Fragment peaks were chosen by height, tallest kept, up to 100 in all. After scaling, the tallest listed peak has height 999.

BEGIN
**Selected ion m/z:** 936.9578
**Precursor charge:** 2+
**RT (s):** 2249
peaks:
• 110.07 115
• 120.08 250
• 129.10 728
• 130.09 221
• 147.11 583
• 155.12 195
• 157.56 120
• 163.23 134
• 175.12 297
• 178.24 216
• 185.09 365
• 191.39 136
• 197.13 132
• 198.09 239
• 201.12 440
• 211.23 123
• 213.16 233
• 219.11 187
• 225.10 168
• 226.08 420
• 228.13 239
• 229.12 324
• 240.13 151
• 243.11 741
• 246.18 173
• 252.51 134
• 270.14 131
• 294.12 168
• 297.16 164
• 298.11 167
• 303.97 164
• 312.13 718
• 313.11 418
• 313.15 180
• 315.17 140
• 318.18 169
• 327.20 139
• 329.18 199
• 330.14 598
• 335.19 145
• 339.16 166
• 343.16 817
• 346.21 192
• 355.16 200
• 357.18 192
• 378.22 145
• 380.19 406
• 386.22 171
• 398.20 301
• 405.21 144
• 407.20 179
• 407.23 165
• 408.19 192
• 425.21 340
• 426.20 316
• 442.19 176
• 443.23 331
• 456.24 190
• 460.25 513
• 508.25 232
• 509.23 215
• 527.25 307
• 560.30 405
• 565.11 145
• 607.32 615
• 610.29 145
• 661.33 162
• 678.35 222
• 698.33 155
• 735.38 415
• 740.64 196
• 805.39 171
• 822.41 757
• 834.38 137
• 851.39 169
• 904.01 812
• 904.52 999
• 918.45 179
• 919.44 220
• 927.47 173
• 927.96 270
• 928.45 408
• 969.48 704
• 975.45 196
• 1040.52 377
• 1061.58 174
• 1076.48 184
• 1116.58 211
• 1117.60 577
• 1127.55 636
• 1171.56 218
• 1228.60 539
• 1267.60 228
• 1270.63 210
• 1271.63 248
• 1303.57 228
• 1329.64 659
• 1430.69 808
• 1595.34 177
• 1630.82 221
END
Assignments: [(147.11, "y1"), (346.21, "y3"), (460.25, "y4"), (607.32, "y5"), (678.35, "y6"), (735.38, "y7"), (822.41, "y8"), (969.48, "y9"), (1040.52, "y10"), (1127.55, "y11"), (1228.60, "y12"), (1329.64, "y13"), (1430.69, "y14"), (1630.82, "y16"), (243.11, "b2"), (330.14, "b3"), (443.23, "b4"), (129.10, "y1-H2O"), (130.09, "y1-NH3"), (201.12, "y2-NH3"), (329.18, "y3-NH3"), (661.33, "y6-NH3"), (805.39, "y8-NH3"), (225.10, "b2-H2O"), (226.08, "b2-NH3"), (312.13, "b3-H2O"), (313.11, "b3-NH3"), (425.21, "b4-H2O"), (426.20, "b4-NH3"), (527.25, "b5-NH3"), (927.96, "prec-H2O^2"), (219.11, "int(AF)"), (297.16, "int(NSI-H2O)"), (315.17, "int(NSI)"), (120.08, "imm(F)"), (928.45, "prec-H2O^2+i")]
Candidate: QNSITTTSAFSGAFNQAK
Assignment confidence: high, 99%
Not ruled out: -
Modifications: none | Chemical formula: C80H125N23O29 | Theoretical neutral mass: 1871.9014 Da | Precursor mass error: -0.2 ppm | Intensity explained: 50% | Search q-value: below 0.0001 | Species: Prevotella intermedia | Stretches of unproven order: Q1-N2, Q16-A17

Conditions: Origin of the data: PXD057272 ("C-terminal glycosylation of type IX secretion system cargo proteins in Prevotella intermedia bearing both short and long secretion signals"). Source species: Prevotella intermedia ATCC 25611 = DSM 20706. Sample conditions: strain: ATCC 25611; medium: brain-heart infusion and tryptic soy broth with hemin, vitamin K and cysteine; time: 24 h growth. Proteolysis was carried out with trypsin. Instrument used: Orbitrap Fusion Lumos.